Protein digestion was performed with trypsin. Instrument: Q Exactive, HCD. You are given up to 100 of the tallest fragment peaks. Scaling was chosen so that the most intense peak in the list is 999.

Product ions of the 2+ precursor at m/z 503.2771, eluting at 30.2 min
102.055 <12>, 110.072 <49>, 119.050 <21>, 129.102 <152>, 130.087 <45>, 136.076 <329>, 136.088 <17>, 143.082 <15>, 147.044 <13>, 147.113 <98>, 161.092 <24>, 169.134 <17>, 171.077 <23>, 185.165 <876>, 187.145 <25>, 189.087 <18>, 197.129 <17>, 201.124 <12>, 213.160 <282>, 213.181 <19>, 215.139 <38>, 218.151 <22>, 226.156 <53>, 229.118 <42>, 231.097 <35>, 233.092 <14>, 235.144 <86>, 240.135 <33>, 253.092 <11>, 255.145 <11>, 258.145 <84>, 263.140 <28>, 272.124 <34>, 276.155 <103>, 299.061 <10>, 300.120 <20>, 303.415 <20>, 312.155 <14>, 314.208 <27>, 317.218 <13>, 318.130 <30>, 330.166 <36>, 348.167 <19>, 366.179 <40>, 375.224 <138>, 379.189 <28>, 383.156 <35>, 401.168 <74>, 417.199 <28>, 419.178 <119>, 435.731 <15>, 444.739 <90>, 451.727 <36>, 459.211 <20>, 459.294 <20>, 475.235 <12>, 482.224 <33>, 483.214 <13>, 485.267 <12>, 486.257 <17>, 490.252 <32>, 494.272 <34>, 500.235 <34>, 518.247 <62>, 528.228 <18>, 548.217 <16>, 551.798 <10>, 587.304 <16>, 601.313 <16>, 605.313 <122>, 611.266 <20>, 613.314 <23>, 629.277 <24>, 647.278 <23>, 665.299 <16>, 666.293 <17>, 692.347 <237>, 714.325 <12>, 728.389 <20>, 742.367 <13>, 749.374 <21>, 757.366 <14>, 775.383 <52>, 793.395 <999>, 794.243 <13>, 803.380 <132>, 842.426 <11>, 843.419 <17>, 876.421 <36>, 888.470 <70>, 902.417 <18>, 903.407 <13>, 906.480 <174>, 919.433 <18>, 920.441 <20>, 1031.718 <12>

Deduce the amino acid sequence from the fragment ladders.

For precursor m/z 503.2771 and charge 2+: neutral mass 1004.540 Da.

y-ion ladder, read starting at the C-terminus, from H2O plus a proton (19.018):
y1 147.113: +128.095 = K
y2 276.155: +129.042 = E
y3 375.224: +99.069 = V
y5 605.313: +230.089 = a gap, perhaps E + T, or M + V
y6 692.347: +87.034 = S
y7 793.395: +101.048 = T
y8 906.480: +113.085 = L/I
Step from the final y ion to the whole peptide (MH+): 99.07 = V

In the b series, reading runs from the N-terminus and begins at a proton (1.007):
b2 213.160: +212.153 = a gap, perhaps L/I + V
b3 314.208: +101.048 = T

Together the steps give VLTS{230.089}VEK, with each open stretch written as its mass. L is written for L/I.

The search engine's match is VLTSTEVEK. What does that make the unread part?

230.089 Da is TE, whose residues add up to 230.090.
Its calculated mass is 1004.539 Da, and the precursor gives 1004.540.

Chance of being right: 99%
Peak annotations: 102.06 -> E immonium, 129.10 -> y1-H2O, 130.09 -> y1-NH3, 147.11 -> y1, 161.09 -> TS-CO internal, 171.08 -> TS-H2O internal, 185.17 -> a2, 187.15 -> LT-CO internal, 189.09 -> TS internal, 197.13 -> LT-H2O internal, 201.12 -> EV-CO internal, 213.16 -> b2, 215.14 -> LT internal, 229.12 -> EV internal, 231.10 -> TE internal, 258.15 -> y2-H2O, 276.16 -> y2, 300.12 -> STE-H2O internal, 312.16 -> TEV-H2O internal, 314.21 -> b3, 318.13 -> STE internal, 330.17 -> TEV internal, 375.22 -> y3, 417.20 -> STEV internal, 419.18 -> TSTE internal, 444.74 -> y8-H2O++, 459.21 -> TEVE internal, 486.26 -> y4-H2O, 494.27 -> prec-H2O++, 587.30 -> y5-H2O, 605.31 -> y5, 613.31 -> b6-H2O, 692.35 -> y6, 775.38 -> y7-H2O, 793.40 -> y7, 888.47 -> y8-H2O, 906.48 -> y8